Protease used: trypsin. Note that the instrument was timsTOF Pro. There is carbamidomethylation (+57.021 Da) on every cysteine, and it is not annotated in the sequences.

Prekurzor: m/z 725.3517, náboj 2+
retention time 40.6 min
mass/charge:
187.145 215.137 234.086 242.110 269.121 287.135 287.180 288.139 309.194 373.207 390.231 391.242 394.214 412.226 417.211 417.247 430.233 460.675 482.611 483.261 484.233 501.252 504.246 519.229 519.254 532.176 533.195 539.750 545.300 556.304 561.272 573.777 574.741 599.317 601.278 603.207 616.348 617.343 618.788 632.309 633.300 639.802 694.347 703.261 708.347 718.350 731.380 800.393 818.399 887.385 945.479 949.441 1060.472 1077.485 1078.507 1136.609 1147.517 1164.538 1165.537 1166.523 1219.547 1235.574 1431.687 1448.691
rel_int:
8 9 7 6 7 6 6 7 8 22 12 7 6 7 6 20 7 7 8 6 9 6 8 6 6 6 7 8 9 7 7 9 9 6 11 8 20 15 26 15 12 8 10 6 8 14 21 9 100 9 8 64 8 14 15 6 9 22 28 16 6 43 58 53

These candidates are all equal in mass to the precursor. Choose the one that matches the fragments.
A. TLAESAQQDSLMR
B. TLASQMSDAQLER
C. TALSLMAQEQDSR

Choice B (TLASQMSDAQLER).

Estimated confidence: 0.99
Ions assigned: {"187.145": "a2", "215.137": "b2", "287.135": "y2-17", "373.207": "b4", "417.247": "y3", "483.261": "b5-18", "484.233": "b5-17", "545.300": "y4", "599.317": "y5-17", "616.348": "y5", "632.309": "b6", "731.380": "y6", "800.393": "y7-18", "818.399": "y7", "887.385": "b9-18", "949.441": "y8", "1060.472": "y9-17", "1077.485": "y9", "1147.517": "y10-17", "1164.538": "y10", "1165.537": "y10 isotope", "1235.574": "y11"}